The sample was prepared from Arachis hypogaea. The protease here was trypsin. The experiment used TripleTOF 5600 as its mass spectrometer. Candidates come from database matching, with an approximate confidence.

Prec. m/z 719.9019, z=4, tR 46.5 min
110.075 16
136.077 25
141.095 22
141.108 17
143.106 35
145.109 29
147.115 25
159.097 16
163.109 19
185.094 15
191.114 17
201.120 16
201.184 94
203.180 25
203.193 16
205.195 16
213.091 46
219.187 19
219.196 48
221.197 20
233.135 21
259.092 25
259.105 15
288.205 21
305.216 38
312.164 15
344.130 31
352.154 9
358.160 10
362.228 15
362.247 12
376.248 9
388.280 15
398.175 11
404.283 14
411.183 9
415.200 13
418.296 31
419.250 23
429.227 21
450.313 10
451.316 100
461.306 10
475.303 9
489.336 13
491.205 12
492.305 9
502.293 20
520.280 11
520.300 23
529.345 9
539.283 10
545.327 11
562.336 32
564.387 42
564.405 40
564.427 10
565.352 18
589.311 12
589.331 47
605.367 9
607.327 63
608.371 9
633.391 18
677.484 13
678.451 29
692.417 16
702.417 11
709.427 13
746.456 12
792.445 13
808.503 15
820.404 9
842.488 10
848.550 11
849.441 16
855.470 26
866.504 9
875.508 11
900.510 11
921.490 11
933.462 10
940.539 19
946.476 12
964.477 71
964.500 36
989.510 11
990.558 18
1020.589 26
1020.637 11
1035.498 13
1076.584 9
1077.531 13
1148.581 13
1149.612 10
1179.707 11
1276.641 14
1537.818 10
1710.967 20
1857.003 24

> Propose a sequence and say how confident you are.
  (+304.21)-GGTSIEDLAEK(+304.21)FPDMIIK(+304.21), probability 99%

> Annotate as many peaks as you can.
b1 (362.228) | b2 (419.250) | y1 (451.316) | a3 (492.305) | b3-H2O (502.293) | b3 (520.300) | y2 (564.405) | b4-H2O (589.331) | b4 (607.327) | y3 (677.484) | b5-H2O (702.417) | int. K(+304.21)FPD (792.445) | y4 (808.503) | b6 (849.441) | b11(2+) (855.470) | y10(2+) (900.510) | b7-H2O (946.476) | b7 (964.477) | y6 (1020.589) | b16-NH3(2+) (1148.581) | y9-H2O (1710.967) | b12 (1857.003)

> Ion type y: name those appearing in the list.
y1, y2, y3, y4, y6 and y10.

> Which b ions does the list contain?
b1, b2, b3, b4, b6, b7, b11 and b12.